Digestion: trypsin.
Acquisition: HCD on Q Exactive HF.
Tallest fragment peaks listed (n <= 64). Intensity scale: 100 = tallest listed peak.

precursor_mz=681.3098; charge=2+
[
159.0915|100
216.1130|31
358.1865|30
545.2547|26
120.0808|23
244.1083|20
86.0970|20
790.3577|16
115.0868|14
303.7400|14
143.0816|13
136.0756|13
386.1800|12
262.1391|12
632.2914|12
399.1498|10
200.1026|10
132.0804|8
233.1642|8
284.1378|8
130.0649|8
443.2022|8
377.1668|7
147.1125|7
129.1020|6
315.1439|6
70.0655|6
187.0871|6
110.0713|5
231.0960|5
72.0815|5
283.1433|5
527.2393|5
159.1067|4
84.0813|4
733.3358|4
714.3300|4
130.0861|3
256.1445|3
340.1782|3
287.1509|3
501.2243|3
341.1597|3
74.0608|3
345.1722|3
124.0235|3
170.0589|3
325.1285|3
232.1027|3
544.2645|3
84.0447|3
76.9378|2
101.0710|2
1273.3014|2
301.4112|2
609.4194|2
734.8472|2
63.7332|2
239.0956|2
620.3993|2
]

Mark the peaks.
* 147.1125 = y1
* 262.1391 = y2
* 377.1668 = y3
* 545.2547 = y5
* 632.2914 = y6
* 733.3358 = y7
* 790.3577 = y8
* 143.0816 = b2
* 200.1026 = b3
* 386.1800 = b4
* 129.1020 = y1-H2O
* 130.0861 = y1-NH3
* 527.2393 = y5-H2O
* 115.0868 = a2
* 358.1865 = a4
* 216.1130 = int GW-CO
* 244.1083 = int GW
* 315.1439 = int AGW
* 399.1498 = int PADD
* 501.2243 = int AGWW
* 70.0655 = P immonium
* 74.0608 = T immonium
* 84.0813 = K-NH3 immonium
* 159.0915 = W immonium

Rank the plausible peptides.
#1 AAGWWGTSPADDK	0.99

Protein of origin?
Periplasmic component (OppA) (R53137_KAKDMLNK_01432, A0ABM9N0L3), residues 23 to 35 (not unique: other genes encoding it, 1).